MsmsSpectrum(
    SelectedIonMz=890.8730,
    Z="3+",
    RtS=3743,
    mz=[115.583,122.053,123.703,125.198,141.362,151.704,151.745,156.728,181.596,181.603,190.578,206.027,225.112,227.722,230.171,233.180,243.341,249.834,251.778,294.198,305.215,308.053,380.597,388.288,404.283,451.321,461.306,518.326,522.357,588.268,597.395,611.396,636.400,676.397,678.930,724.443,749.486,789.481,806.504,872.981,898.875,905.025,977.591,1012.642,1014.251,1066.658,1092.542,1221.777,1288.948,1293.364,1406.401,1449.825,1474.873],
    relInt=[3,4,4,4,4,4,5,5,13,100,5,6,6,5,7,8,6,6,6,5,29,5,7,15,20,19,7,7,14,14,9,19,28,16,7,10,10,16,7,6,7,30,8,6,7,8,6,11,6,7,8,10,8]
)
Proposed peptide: [TMTpro]-VGGASLK[TMTpro]PEFVDIINAK[TMTpro]
Estimated confidence: firm, 99%
Also possible: none
Precursor mass error: +1.3 ppm; Matched intensity: 45%; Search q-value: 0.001; From protein: Triosephosphate isomerase (Tpi1, P17751); Position in protein: 232-248; Observed mass: 2669.597 Da; Specificity: one end was not made by the enzyme; Residues whose order the peaks leave open: A4-S5, P8-E9, F10-V11
Annotated peaks: y1 at 451.32; y2 at 522.36; y3 at 636.40; y4 at 749.49; y6 at 977.59; y10 at 1449.83; b1 at 404.28; b2 at 461.31; b3 at 518.33; b5 at 676.40; b6 at 789.48; b7 at 1221.78; b7++ at 611.40; b9++ at 724.44; b12++ at 905.03; int PEFVD at 588.27; intact tag at 305.22

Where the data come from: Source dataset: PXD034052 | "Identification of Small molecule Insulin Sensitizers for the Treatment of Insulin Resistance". Taxon: Mus musculus. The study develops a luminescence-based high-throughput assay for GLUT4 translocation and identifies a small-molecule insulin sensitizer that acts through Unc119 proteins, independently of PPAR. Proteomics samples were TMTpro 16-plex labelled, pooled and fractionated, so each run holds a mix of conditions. Sample conditions: multiplex: pooled TMTpro-16plex channels of mixed experimental conditions. The protein sample was treated with trypsin for digestion. Acquired on Orbitrap Eclipse with HCD.